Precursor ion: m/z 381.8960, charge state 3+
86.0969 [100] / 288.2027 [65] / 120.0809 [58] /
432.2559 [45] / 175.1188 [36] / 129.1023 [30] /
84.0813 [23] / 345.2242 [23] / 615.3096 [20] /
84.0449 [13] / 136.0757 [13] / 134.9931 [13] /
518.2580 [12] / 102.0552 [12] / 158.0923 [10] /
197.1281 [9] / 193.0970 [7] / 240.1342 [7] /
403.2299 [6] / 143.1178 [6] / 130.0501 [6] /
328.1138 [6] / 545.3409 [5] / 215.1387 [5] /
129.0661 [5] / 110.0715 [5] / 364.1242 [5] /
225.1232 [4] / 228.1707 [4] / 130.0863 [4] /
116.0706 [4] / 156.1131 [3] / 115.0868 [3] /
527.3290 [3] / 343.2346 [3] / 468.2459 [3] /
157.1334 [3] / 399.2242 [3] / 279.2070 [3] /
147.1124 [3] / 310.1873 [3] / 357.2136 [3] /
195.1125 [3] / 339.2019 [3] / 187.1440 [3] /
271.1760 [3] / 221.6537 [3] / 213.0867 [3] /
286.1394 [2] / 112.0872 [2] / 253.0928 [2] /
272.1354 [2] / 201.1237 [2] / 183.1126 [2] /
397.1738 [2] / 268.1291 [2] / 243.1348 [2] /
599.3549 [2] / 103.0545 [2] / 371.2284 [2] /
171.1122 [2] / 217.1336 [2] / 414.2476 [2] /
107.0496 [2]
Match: VKEIELSGIR, firm
Modified residues: none; Elemental formula: C50H90N14O16; Calculated mass: 1142.6659 Da; Precursor error: +0.2 ppm; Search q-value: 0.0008; Protein: Aminotransferase (BG04_3606, A0A0B6ALA0); Protein positions: 9-18; Protein's organism: Priestia megaterium; Precursor neutral mass: 1142.666 Da; Order taken from the database: V1-K2, I4-E5
Peak identities: 84.0449 -> Imm-E-H2O, 84.0813 -> Imm-K-NH3, 86.0969 -> Imm-L/I, 102.0552 -> Imm-E, 112.0872 -> Imm-R-NH3, 143.1178 -> internal GI-CO, 158.0923 -> y1-NH3+, 171.1122 -> internal GI, 175.1188 -> y1+, 183.1126 -> internal LS-H2O, 201.1237 -> internal LS, 215.1387 -> internal EI-CO, 225.1232 -> internal EI-H2O, 228.1707 -> b2+, 243.1348 -> internal EI, 271.1760 -> y2-NH3+, 288.2027 -> y2+, 339.2019 -> b3-H2O+, 345.2242 -> y3+, 357.2136 -> b3+, 371.2284 -> internal KEI, 414.2476 -> y4-H2O+, 432.2559 -> y4+, 527.3290 -> y5-H2O+, 545.3409 -> y5+

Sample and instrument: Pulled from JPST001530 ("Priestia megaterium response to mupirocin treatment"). The specimen is from Priestia megaterium NBRC 15308 = ATCC 14581. The sample was digested using trypsin. The instrument used was Q Exactive.